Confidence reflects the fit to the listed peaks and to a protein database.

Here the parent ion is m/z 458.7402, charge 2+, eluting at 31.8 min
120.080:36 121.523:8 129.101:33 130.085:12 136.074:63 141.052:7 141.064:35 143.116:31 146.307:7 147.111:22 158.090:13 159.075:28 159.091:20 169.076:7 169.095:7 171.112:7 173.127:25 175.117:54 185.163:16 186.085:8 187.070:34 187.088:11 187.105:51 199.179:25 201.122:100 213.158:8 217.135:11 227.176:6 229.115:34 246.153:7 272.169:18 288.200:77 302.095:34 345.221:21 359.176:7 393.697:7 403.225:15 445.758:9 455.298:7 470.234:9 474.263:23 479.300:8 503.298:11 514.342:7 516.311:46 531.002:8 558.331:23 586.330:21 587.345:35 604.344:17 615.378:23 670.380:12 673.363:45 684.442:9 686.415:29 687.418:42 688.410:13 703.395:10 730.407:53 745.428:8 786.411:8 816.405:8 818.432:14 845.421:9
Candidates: {"ADDVLDLR": "99%"}
Mods: none
Chemical formula: C38H65N11O15
Error: -0.3 ppm
Cleavages seen: 7 of 7
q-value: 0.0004
Measured neutral mass: 915.466 Da
Stretches of unproven order: none
Ions assigned:
ion	m/z
y1	175.117
y2	288.200
y3	403.225
y4	516.311
y5	615.378
y6	730.407
y7	845.421
b2	187.070
b3	302.095
y1-NH3	158.090
a2	159.075

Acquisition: The protease here was trypsin. Mass spectrometer Orbitrap Exploris 480, fragmentation HCD.